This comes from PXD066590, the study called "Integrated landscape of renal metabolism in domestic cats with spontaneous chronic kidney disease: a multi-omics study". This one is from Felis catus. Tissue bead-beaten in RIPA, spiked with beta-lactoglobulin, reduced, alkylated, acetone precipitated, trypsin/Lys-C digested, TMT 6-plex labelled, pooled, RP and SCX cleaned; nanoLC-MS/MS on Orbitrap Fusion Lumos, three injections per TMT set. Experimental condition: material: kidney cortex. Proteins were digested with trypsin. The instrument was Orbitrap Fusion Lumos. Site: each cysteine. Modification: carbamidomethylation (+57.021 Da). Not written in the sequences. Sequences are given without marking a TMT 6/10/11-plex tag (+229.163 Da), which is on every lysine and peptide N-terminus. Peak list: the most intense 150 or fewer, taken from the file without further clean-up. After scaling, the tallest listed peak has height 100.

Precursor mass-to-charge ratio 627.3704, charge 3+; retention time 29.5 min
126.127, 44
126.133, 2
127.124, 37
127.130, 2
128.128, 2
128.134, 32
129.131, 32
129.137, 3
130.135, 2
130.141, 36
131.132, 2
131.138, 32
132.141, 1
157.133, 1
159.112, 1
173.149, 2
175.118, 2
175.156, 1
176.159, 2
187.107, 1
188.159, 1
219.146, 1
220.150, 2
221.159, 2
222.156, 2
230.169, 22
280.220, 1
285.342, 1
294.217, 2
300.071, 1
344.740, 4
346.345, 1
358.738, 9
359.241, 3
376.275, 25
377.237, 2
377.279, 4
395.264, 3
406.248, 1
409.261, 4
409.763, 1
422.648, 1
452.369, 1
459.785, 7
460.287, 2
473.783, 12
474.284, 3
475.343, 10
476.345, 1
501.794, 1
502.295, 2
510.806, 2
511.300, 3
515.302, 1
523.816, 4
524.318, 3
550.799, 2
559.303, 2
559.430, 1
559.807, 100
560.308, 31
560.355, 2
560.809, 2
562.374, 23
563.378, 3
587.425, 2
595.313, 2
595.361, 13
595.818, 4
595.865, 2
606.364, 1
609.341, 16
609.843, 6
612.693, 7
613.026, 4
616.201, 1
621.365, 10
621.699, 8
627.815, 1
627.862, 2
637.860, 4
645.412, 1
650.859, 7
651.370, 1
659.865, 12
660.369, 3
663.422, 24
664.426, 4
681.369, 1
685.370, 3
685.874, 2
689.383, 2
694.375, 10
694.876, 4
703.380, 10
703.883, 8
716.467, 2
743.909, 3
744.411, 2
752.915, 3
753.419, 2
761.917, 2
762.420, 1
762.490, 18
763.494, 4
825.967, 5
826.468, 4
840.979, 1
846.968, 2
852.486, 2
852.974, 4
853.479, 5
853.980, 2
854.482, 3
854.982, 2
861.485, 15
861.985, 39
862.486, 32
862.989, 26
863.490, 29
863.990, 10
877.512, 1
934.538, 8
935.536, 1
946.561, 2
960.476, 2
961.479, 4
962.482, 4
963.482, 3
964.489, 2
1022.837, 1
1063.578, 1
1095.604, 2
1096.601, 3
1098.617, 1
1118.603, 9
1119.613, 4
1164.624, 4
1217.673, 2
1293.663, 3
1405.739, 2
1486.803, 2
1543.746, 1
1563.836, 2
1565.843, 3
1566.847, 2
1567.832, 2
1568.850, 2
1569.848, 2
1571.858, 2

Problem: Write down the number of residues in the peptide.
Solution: 11 residues in total.

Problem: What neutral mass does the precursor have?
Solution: First m/z − 1.00728, then × 3: 1879.089 Da.

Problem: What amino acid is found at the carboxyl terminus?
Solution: Residue: lysine (K).

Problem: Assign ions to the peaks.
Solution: y1 at 376.275, y2 at 475.343, y3 at 562.374, y4 at 663.422, y5 at 762.490, y6 at 877.512, y7 at 934.538, y8 at 1063.578, y9 at 1164.624, y10 at 1293.663, b1 at 587.425, b1 2+ at 294.217, b2 at 716.467, b2 2+ at 358.738, b3 2+ at 409.261, b4 at 946.561, b4 2+ at 473.783, b5 2+ at 502.295, b6 at 1118.603, b6 2+ at 559.807, b7 at 1217.673, b7 2+ at 609.341, b8 2+ at 659.865, b9 2+ at 703.380, b10 2+ at 752.915, y4-H2O at 645.412, b6-H2O 2+ at 550.799, b8-H2O 2+ at 650.859, b9-H2O 2+ at 694.375, b10-H2O at 1486.803, b10-H2O 2+ at 743.909, a1 at 559.430, p-H2O 3+ at 621.365, int(SV-CO) at 159.112, int(SV) at 187.107, whole tag at 230.169, reporter ion at 126.127, reporter ion at 126.133, reporter ion at 127.124, reporter ion at 127.130, reporter ion at 128.128, reporter ion at 128.134, reporter ion at 129.131, reporter ion at 129.137, reporter ion at 130.135, reporter ion at 130.141, reporter ion at 131.132, reporter ion at 131.138, reporter ion 13C at 132.141, b2 2+ 13C at 359.241, y1 13C at 377.279, b3 2+ 13C at 409.763, b4 2+ 13C at 474.284, y2 13C at 476.345, b6 2+ 13C at 560.308, b6 2+ 13C2 at 560.809, y3 13C at 563.378, b7 2+ 13C at 609.843, p-H2O 3+ 13C at 621.699, b8 2+ 13C at 660.369, y4 13C at 664.426, b9-H2O 2+ 13C at 694.876, b9 2+ 13C at 703.883, b10-H2O 2+ 13C at 744.411, b10 2+ 13C at 753.419, y5 13C at 763.494, y7 13C at 935.536, b6 13C at 1119.613

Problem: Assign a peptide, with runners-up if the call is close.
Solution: KETEGDVTSVK [0.99]

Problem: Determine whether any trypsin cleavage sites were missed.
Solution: 1, located after K1.

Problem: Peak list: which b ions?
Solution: b1, b2, b3, b4, b5, b6, b7, b8, b9 and b10.

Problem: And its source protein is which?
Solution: T-complex protein 1 subunit theta (CCT8, A0ABI7Y1X6), residues 225 to 235.

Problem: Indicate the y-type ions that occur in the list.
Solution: y1, y2, y3, y4, y5, y6, y7, y8, y9 and y10.